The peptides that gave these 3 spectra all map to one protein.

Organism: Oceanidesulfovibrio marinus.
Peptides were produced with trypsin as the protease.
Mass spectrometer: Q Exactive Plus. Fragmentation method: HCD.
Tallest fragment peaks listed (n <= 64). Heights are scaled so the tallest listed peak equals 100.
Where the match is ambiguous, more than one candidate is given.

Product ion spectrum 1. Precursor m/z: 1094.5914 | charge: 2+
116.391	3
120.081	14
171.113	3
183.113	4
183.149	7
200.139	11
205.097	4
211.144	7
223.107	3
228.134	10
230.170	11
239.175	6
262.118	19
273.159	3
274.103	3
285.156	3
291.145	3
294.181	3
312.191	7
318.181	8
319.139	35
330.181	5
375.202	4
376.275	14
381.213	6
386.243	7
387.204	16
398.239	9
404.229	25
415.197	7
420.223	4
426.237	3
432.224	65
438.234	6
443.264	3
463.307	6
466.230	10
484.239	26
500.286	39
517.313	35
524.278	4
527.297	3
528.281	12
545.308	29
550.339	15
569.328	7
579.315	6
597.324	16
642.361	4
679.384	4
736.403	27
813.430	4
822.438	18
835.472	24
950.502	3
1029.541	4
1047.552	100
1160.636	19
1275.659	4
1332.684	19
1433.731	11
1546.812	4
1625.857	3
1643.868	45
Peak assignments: 376.275 -> y1+ +K[+229.1629]; 463.307 -> y2+ +S; 550.339 -> y3+ +S; 679.384 -> y4+ +E; 736.403 -> y5+ +G; 835.472 -> y6+ +V; 950.502 -> y7+ +D; 1047.552 -> y8+ +P; 1160.636 -> y9+ +I; 1275.659 -> y10+ +D; 1332.684 -> y11+ +G; 1433.731 -> y12+ +T; 1546.812 -> y13+ +L; 1643.868 -> y14+ +P; 822.438 -> y14++; 171.113 -> b2+ +IG; 318.181 -> b3+ +F; 432.224 -> b4+ +N; 545.308 -> b5+ +I; 642.361 -> b6+ +P; 1029.541 -> y8-H2O+; 1625.857 -> y14-H2O+; 813.430 -> y14-H2O++; 415.197 -> b4-NH3+; 527.297 -> b5-H2O+; 528.281 -> b5-NH3+; 404.229 -> a4+; 517.313 -> a5+; 183.149 -> int(IP-CO); 200.139 -> int(NI-CO); 205.097 -> int(GF); 211.144 -> int(IP); 228.134 -> int(NI); 262.118 -> int(FN); 274.103 -> int(TGD); 294.181 -> int(PLT-H2O); 312.191 -> int(PLT); 319.139 -> int(GFN); 375.202 -> int(FNI); 484.239 -> int(PLTGD); 597.324 -> int(PLTGDI); 120.081 -> F immonium; 230.170 -> intact tag
First choice: IGFNIPLTGDIPDVGESSK[+229.1629]
ID confidence: 99%

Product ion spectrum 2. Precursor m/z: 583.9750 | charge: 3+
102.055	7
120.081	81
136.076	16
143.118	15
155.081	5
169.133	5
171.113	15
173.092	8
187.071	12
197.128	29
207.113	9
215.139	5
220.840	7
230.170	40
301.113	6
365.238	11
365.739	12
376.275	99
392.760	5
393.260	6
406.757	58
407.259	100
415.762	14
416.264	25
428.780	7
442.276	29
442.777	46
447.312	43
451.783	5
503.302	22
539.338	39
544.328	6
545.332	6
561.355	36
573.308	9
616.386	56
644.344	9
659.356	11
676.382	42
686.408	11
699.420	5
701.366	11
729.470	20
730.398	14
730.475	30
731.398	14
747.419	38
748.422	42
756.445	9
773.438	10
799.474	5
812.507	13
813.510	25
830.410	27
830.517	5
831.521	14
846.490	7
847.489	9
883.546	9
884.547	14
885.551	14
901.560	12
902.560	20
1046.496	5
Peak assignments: 376.275 -> y1+ +K[+229.1629]; 539.338 -> y2+ +Y; 686.408 -> y3+ +F; 773.438 -> y4+ +S; 573.308 -> b3+ +[+229.1629]-IN[+0.9840]D; 644.344 -> b4+ +A; 701.366 -> b5+ +G; 830.410 -> b6+ +E; 1046.496 -> b8-H2O+; 102.055 -> E immonium; 120.081 -> F immonium; 136.076 -> Y immonium; 230.170 -> intact tag
First choice: [+229.1629]-IN[+0.9840]DAGEFSFYK[+229.1629]
ID confidence: 95%

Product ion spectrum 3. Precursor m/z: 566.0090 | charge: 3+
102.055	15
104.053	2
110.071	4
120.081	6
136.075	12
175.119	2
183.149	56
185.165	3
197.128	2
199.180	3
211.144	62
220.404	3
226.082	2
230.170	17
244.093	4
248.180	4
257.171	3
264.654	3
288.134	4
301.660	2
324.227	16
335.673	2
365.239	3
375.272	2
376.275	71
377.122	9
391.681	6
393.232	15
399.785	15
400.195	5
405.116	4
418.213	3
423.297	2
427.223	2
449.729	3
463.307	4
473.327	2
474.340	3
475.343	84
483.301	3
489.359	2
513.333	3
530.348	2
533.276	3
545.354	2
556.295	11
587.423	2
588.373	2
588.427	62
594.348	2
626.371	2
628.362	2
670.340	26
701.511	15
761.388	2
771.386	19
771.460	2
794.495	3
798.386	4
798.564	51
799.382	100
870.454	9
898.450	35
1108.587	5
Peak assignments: 376.275 -> y1+ +K[+229.1629]; 475.343 -> y2+ +V; 588.427 -> y3+ +I; 701.511 -> y4+ +L; 798.564 -> y5+ +P; 399.785 -> y5++; 393.232 -> b1+ +[+229.1629]-Y; 556.295 -> b2+ +Y; 670.340 -> b3+ +N; 799.382 -> b4+ +E; 898.450 -> b5+ +V; 1108.587 -> b7+ +PL; 365.239 -> a1+; 771.386 -> a4+; 870.454 -> a5+; 183.149 -> int(PL-CO); 197.128 -> int(VP); 211.144 -> int(PL); 226.082 -> int(NE-H2O); 244.093 -> int(NE); 324.227 -> int(PLI); 423.297 -> int(VPLI); 102.055 -> E immonium; 136.075 -> Y immonium; 230.170 -> intact tag
First choice: [+229.1629]-YYNEVPLIVK[+229.1629]
ID confidence: 99%

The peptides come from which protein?
ABC transporter substrate-binding protein (DQK91_13695, A0A6P1ZF97).

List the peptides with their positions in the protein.
IGFNIPLTGDIPDVGESSK (26-44), YYNEVPLIVK (230-239), INDAGEFSFYK (371-381).

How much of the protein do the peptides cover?
Of the 385 residues in the protein, the peptides cover 40, or 10%.